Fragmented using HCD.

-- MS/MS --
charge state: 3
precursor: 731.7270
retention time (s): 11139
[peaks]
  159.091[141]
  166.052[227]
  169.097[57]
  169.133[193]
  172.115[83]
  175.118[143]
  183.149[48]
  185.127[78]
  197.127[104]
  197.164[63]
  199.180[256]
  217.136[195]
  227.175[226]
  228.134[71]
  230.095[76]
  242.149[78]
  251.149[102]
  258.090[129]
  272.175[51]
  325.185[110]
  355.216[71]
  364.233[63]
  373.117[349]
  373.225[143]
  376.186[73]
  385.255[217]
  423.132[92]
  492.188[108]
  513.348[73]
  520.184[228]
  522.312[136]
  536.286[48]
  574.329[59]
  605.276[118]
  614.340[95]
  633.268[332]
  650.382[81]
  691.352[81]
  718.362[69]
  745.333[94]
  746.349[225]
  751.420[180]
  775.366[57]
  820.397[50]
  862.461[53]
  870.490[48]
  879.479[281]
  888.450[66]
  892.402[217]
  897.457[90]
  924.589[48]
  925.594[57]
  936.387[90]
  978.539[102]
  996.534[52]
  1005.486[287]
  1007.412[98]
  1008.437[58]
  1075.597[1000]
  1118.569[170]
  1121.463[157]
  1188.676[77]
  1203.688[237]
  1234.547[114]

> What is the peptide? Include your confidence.
KMIPC[Carbamidomethyl]DFLIPVQTQHPIR - almost certain

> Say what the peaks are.
175.118 y1 | 385.255 y3 | 522.312 y4 | 751.420 y6 | 879.479 y7 | 978.539 y8 | 1075.597 y9 | 1188.676 y10 | 373.225 b3 | 745.333 b6 | 892.402 b7 | 1005.486 b8 | 1118.569 b9 | 355.216 b3-H2O | 325.185 int PVQ | 373.117 int PC[Carbamidomethyl]D | 376.186 int DFL | 423.132 int C[Carbamidomethyl]DF | 520.184 int PC[Carbamidomethyl]DF | 633.268 int PC[Carbamidomethyl]DFL | 691.352 int PVQTQH | 746.349 int PC[Carbamidomethyl]DFLI

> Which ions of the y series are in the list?
y1, y3, y4, y6, y7, y8, y9 and y10.

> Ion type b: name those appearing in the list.
b3, b6, b7, b8 and b9.